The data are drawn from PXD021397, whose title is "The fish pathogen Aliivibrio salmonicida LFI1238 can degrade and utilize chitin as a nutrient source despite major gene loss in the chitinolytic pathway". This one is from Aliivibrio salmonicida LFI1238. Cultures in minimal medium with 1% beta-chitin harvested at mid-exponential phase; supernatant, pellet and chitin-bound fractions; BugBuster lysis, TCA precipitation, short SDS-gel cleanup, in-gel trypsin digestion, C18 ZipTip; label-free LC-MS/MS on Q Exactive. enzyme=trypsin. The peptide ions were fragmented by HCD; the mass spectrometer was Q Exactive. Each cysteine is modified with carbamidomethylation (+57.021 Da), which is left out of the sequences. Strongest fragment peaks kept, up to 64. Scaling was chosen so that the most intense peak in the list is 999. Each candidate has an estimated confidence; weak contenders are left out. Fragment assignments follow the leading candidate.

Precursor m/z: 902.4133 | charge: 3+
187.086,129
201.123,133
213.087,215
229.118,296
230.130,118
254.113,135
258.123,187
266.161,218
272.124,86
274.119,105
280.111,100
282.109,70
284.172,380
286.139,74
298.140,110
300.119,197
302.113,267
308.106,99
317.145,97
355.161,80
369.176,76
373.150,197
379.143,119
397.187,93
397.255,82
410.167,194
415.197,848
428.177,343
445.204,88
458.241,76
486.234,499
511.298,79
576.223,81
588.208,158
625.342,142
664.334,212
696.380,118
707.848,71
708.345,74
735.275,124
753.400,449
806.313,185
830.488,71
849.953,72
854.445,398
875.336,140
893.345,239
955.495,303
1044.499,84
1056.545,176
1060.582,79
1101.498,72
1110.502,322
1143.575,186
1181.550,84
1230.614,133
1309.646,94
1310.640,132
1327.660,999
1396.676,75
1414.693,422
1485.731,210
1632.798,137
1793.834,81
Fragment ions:
y2 +HK	284.172
y3 +I	397.255
y4 +N	511.298
y5 +N	625.342
y6 +A	696.380
y7 +G	753.400
y8 +T	854.445
y9 +T	955.495
y10 +T	1056.545
y11 +S	1143.575
y12 +S	1230.614
y13 +P	1327.660
y13 2+	664.334
y14 +S	1414.693
y14 2+	707.848
y15 +A	1485.731
y16 +F	1632.798
y21 2+	1110.502
b2 +ID	229.118
b3 +W	415.197
b4 +A	486.234
y2-H2O	266.161
y13-H2O	1309.646
y13-NH3	1310.640
y14-H2O	1396.676
y21-H2O 2+	1101.498
b3-H2O	397.187
a2	201.123
a4	458.241
internal PD	213.087
internal WA-CO	230.130
internal SPS-H2O	254.113
internal WA	258.123
internal SPS	272.124
internal DW-CO	274.119
internal CF-CO	280.111
internal PDS-H2O	282.109
internal PDS	300.119
internal DW	302.113
internal CF	308.106
internal DWA	373.150
internal CFA	379.143
internal PDSQ	428.177
internal PDSQC	588.208
internal PDSQCF	735.275
y14 2+ iso1	708.345
Best match: IDWAPDSQCFASPSSTTTGANNIHK
Posterior probability: 99%
Lower-ranked matches: -
Chemical formula: C115H173N33O41S
Bond coverage: 18 of 24
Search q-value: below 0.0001
Neutral mass: 2704.218 Da
Order taken from the database: I1-D2, P5-C9, H24-K25